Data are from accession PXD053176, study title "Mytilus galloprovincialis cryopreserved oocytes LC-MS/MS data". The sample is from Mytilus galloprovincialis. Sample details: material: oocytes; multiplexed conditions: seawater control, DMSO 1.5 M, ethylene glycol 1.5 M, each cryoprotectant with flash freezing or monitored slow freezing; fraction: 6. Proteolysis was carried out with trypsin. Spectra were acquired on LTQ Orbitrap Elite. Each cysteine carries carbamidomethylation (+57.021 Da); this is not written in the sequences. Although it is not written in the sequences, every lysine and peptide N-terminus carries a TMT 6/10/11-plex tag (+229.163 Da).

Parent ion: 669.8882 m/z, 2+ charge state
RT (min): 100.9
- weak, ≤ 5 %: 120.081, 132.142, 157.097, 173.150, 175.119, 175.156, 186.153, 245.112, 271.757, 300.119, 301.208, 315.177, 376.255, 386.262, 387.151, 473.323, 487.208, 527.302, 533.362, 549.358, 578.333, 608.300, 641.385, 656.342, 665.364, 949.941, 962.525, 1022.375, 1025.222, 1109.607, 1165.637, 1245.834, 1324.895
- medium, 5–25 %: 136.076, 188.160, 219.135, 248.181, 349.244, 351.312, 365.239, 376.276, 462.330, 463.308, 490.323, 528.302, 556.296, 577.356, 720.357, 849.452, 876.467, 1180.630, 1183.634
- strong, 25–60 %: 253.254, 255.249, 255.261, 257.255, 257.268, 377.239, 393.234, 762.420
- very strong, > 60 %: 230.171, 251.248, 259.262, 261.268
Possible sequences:
  FLSPSDSK 0.99
Modified residues: only the fixed ones
Elemental formula: C55[13C]8H101N11[15N]2O18
Precursor mass error: +1.6 ppm
Intensity explained: 30%
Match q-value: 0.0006
Protein: Cytochrome P450 (MGAL_10B014546, A0A8B6EXS0)
Residues: 421-428
Protein's organism: Mytilus galloprovincialis
Stretches of unproven order: none
Peak annotations:
120.081 F immonium
230.171 tag ion
349.244 a1
376.276 y1
377.239 b1
462.330 a2
463.308 y2
490.323 b2
549.358 a3
577.356 b3
578.333 y3
665.364 y4
762.420 y5
849.452 y6
876.467 b6